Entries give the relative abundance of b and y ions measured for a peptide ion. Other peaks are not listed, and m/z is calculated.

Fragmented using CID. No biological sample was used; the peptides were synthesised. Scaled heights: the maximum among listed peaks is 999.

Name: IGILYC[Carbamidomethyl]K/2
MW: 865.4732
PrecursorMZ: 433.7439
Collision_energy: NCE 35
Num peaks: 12
147.113 20 y1+
171.113 150 b2+
284.197 340 b3+
307.143 50 y2+
348.691 240 y5++
397.281 210 b4+
470.207 699 y3+
560.344 20 b5+
583.291 999 y4+
696.375 509 y5+
720.375 40 b6+
753.396 599 y6+

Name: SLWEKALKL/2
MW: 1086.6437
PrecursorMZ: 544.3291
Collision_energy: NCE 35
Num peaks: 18
201.123 120 b2+
222.663 10 y4++
260.197 70 y2+
358.192 20 b6++
373.281 40 y3+
387.203 150 b3+
414.734 40 b7++
444.318 999 y4+
478.782 929 b8++
500.813 190 y8++
516.245 460 b4+
572.413 140 y5+
644.340 30 b5+
701.456 120 y6+
715.377 50 b6+
828.461 320 b7+
887.535 340 y7+
956.556 140 b8+

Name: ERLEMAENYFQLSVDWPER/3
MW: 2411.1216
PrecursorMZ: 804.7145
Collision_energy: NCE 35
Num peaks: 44
286.151 20 b2+
294.150 10 y4++
304.162 20 y2+
365.681 20 b6++
399.235 30 b3+
401.214 619 y3+
430.203 10 b7++
444.714 30 y7++
487.224 30 b8++
501.256 50 y8++
528.278 30 b4+
565.285 50 y9++
568.756 120 b9++
587.294 799 y4+
638.820 40 y10++
642.290 220 b10++
659.318 40 b5+
702.321 789 y5+
706.319 400 b11++
720.351 40 y11++
730.355 70 b6+
762.861 400 b12++
777.373 130 y12++
841.894 50 y13++
855.911 100 b14++
859.398 70 b7+
877.413 30 y14++
888.421 669 y7+
913.425 809 b15++
942.933 30 y15++
973.441 190 b8+
1001.505 250 y8+
1006.465 999 b16++
1007.454 330 y16++
1054.991 40 b17++
1063.996 20 y17++
1119.512 180 b18++
1129.564 150 y9+
1136.504 280 b9+
1142.047 20 y18++
1276.632 50 y10+
1283.573 160 b10+
1411.631 50 b11+
1524.715 10 b12+

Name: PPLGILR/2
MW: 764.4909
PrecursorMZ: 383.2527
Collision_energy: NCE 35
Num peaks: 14
175.119 100 y1+
195.113 40 b2+
229.658 30 y4++
286.200 50 y5++
288.203 30 y2+
308.197 70 b3+
334.726 999 y6++
365.218 749 b4+
401.287 70 y3+
458.309 280 y4+
478.302 40 b5+
571.393 220 y5+
591.386 60 b6+
668.445 500 y6+

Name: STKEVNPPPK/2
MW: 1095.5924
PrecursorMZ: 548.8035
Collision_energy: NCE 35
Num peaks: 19
189.087 30 b2+
244.166 100 y2+
317.182 60 b3+
341.218 190 y3+
378.698 20 b7++
427.224 20 b8++
438.271 669 y4+
446.225 310 b4+
454.764 999 y8++
475.751 40 b9++
505.287 110 y9++
552.314 10 y5+
651.382 390 y6+
659.336 280 b6+
756.389 70 b7+
780.425 729 y7+
853.441 40 b8+
908.520 180 y8+
950.494 20 b9+

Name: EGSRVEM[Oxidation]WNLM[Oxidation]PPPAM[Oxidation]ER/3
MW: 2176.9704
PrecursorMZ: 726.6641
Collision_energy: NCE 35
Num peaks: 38
310.147 20 y5++
329.661 10 b6++
358.673 80 y6++
403.179 10 b7++
407.200 450 y7++
451.197 20 y3+
480.717 130 y8++
496.219 20 b8++
522.234 20 y4+
529.273 20 b5+
537.260 60 y9++
553.240 40 b9++
594.281 20 y10++
609.782 200 b10++
619.287 100 y5+
658.315 30 b6+
683.300 979 b11++
687.321 50 y11++
716.340 120 y6+
760.838 20 y12++
780.353 30 b13++
805.351 40 b7+
813.392 999 y7+
825.360 40 y13++
828.879 20 b14++
864.398 20 b15++
874.894 20 y14++
937.915 20 b16++
952.944 20 y15++
960.428 130 y8+
991.430 30 b8+
996.460 10 y16++
1002.437 40 b17++
1024.971 30 y17++
1073.512 20 y9+
1105.473 70 b9+
1218.557 70 b10+
1365.593 160 b11+

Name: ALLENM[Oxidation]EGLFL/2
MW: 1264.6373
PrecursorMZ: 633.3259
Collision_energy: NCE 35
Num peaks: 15
279.170 420 y2+
298.213 60 b3+
392.254 20 y3+
427.255 150 b4+
449.276 40 y4+
541.298 50 b5+
578.318 80 y5+
688.333 60 b6+
725.354 40 y6+
817.376 70 b7+
839.397 210 y7+
874.398 70 b8+
968.439 80 y8+
987.482 999 b9+
1134.550 180 b10+

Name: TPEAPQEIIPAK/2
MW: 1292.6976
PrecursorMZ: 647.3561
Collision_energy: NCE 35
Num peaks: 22
199.108 80 b2+
218.150 10 y2+
315.203 539 y3+
328.150 120 b3+
399.187 230 b4+
399.740 30 y7++
428.287 170 y4+
448.266 160 y8++
483.785 10 y9++
541.371 50 y5+
548.306 30 y10++
596.832 350 y11++
624.299 10 b6+
670.413 40 y6+
753.341 40 b7+
798.472 30 y7+
866.425 130 b8+
895.525 999 y8+
966.562 280 y9+
979.509 559 b9+
1095.604 150 y10+
1147.599 30 b11+